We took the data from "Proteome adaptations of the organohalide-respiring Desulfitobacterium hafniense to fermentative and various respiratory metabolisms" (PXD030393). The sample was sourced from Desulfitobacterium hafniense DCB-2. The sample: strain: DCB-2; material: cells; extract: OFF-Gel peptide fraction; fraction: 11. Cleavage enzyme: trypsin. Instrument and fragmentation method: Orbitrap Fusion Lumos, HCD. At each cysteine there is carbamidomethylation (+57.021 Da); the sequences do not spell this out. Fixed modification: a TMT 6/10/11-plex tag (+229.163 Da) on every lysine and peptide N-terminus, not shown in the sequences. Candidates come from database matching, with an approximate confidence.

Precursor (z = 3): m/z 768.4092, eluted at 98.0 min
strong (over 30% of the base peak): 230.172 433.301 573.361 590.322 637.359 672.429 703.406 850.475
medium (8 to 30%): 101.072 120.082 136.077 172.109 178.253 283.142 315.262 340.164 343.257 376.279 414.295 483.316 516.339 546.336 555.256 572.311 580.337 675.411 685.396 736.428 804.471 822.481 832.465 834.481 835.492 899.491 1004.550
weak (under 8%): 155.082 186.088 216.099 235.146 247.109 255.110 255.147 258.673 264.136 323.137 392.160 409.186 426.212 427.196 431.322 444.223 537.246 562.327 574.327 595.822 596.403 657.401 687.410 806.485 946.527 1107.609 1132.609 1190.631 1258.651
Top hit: no peptide assigned